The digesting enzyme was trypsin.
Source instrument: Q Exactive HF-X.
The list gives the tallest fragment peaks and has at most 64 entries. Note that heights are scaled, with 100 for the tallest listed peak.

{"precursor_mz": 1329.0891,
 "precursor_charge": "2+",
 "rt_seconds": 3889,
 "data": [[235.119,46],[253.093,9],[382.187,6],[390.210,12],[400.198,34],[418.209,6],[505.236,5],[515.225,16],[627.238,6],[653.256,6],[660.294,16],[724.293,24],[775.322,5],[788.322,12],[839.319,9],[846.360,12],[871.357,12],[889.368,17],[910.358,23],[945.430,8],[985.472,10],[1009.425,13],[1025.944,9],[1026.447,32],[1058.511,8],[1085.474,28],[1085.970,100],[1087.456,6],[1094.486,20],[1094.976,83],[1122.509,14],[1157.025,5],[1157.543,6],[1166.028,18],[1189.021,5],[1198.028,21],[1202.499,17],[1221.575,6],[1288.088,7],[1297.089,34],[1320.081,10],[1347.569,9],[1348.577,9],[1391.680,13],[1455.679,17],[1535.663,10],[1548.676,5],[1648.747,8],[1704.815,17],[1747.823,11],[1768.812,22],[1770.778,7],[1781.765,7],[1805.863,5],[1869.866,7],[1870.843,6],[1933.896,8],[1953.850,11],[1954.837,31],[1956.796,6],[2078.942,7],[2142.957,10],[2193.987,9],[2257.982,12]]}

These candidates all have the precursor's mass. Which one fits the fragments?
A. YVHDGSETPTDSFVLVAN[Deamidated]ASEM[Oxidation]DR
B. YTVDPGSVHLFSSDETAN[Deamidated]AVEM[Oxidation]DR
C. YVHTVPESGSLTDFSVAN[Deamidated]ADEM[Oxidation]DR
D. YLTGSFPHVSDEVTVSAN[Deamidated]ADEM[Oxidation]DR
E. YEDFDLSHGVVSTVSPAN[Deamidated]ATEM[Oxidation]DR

A, i.e. YVHDGSETPTDSFVLVAN[Deamidated]ASEM[Oxidation]DR. Matched b and y ions per candidate: 22 for A, 0 for B, 3 for C, 0 for D and 0 for E.

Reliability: 99%
What each peak is:
- 653.256: y_5
- 724.293: y_6
- 839.319: y_7
- 910.358: y_8
- 1009.425: y_9
- 1122.509: y_10
- 1221.575: y_11
- 1455.679: y_13
- 1768.812: y_16
- 1869.866: y_17
- 2142.957: y_20
- 2257.982: y_21
- 1198.028: y_22++
- 400.198: b_3
- 515.225: b_4
- 788.322: b_7
- 889.368: b_8
- 1202.499: b_11
- 1535.663: b_14
- 1648.747: b_15
- 1747.823: b_16
- 1933.896: b_18
- 660.294: y_6-CH4SO
- 775.322: y_7-CH4SO
- 846.360: y_8-CH4SO
- 945.430: y_9-CH4SO
- 1058.511: y_10-CH4SO
- 1391.680: y_13-CH4SO
- 1704.815: y_16-CH4SO
- 1805.863: y_17-CH4SO
- 2078.942: y_20-CH4SO
- 2193.987: y_21-CH4SO
- 1166.028: y_22-CH4SO++
- 1189.021: y_22-H2O++
- 382.187: b_3-H2O
- 871.357: b_8-H2O
- 1297.089: parent-CH4SO++
- 1320.081: parent-H2O++